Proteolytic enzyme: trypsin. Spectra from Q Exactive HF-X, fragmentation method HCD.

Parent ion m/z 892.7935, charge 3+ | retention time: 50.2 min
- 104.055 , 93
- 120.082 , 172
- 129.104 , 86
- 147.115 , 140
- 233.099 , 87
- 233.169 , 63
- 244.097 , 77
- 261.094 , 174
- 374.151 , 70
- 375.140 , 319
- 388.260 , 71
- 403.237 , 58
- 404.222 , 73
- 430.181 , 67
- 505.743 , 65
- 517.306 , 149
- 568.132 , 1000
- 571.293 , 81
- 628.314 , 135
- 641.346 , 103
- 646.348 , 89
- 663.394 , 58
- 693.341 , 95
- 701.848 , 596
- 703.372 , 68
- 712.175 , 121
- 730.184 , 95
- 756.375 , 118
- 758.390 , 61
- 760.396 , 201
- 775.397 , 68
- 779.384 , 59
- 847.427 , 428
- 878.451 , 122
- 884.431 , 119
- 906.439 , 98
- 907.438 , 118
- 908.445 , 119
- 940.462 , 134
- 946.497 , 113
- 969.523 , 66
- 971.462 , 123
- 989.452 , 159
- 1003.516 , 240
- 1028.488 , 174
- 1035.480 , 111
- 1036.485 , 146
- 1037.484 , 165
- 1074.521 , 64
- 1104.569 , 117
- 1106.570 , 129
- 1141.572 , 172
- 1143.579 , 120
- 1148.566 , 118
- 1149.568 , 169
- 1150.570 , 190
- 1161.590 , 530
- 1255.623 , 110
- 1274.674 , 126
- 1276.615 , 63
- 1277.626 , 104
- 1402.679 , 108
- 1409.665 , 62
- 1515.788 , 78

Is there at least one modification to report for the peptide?
No modifications to list.

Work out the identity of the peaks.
{"y1": 147.115, "y4": 388.260, "y5": 517.306, "y6": 646.348, "y7": 703.372, "y8": 760.396, "y9": 847.427, "y10": 946.497, "y11": 1003.516, "y12": 1104.569, "y13": 1161.590, "y14": 1274.674, "b5": 641.346, "b6": 756.375, "b7": 884.431, "b8": 971.462, "b9": 1028.488, "b10": 1141.572, "b10^2": 571.293, "b11": 1255.623, "b11^2": 628.314, "b12": 1402.679, "b12^2": 701.848, "b13": 1515.788, "b13^2": 758.390, "y1-H2O": 129.104, "y13-H2O": 1143.579, "b9-H2O^2": 505.743, "b12-NH3^2": 693.341, "int. DQ": 244.097, "Imm-F": 120.082}

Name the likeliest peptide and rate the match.
* RNQELDQSGINFIGTGVSGGEEGALK | 99%
Probable second peptide in the scan: MENMQLEMEELQEK/2 at m/z 891.40, with b2 261.094, b3 375.140, y3 404.222, y6 775.397, y7 906.439, y8 1035.480, y9 1148.566